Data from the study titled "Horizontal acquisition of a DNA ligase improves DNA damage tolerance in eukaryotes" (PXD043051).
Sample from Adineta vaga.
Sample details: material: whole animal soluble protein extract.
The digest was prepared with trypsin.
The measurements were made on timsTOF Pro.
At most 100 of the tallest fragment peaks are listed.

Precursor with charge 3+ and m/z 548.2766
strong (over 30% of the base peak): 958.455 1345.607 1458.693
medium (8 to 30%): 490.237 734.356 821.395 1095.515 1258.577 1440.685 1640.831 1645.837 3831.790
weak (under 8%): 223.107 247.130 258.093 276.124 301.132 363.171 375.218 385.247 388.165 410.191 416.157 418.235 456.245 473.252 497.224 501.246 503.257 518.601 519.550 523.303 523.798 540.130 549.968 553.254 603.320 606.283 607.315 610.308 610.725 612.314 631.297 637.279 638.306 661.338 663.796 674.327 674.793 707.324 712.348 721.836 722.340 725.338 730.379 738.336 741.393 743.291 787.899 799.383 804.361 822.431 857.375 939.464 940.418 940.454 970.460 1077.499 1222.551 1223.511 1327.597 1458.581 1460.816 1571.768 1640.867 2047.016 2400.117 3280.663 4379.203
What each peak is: y12 at 1458.693, y11 at 1345.607, y8 at 958.455, y9 at 1095.515, y7 at 821.395, y12-H2O at 1440.685, y10 at 1258.577, y4 at 490.237, y6 at 734.356, y9-H2O at 1077.499, y11-H2O at 1327.597, y5 at 603.320, y13 at 1571.768, int. LSYH at 501.246, int. SYH at 388.165, y8-H2O at 940.454, int. YH at 301.132, y7-NH3 at 804.361, b7 at 822.431, b4 at 385.247
Matches:
1) AILSYHHSMLSNNR (99%)
Modifications: none
Theoretical neutral mass: 1641.8046 Da
Mass error: +2.1 ppm
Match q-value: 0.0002
Precursor neutral mass: 1641.808 Da
Stretches of unproven order: S11-R14